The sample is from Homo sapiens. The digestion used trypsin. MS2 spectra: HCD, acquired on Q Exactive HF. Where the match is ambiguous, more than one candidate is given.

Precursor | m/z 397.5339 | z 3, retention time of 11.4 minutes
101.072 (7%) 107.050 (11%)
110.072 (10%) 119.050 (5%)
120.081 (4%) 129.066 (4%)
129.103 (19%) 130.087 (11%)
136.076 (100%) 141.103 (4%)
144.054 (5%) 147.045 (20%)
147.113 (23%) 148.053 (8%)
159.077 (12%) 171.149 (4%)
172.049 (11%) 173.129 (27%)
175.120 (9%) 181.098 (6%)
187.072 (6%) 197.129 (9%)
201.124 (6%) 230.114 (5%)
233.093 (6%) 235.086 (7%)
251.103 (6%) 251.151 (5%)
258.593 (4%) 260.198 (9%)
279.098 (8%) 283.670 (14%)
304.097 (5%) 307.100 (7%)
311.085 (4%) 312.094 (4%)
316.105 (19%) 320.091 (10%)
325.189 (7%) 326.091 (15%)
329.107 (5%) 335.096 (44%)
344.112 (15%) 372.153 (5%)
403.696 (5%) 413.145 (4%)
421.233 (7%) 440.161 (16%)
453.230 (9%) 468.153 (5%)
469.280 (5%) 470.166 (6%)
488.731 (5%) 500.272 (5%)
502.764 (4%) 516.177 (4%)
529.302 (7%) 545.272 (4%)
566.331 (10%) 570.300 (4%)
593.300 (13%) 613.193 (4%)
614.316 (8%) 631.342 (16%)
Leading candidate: DAVVGRPSM[+15.9949]DK
Conf.: fairly high, 90%
Elemental formula: C48H83N15O18S; Calculated monoisotopic mass: 1189.5761 Da; Cleavages seen: 4 of 10; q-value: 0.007; Protein match: Atlastin-3 (ATL3, Q6DD88); Measured neutral mass: 1189.580 Da; Order taken from the database: D1-A2, G5-D10
Ions assigned: 147.113 (y1+) | 129.103 (y1-H2O+) | 159.077 (a2+) | 130.087 (y1-NH3+) | 453.230 (y8++) | 421.233 (y8-CH4SO++) | 187.072 (b2+) | 403.696 (y7++) | 502.764 (y9++)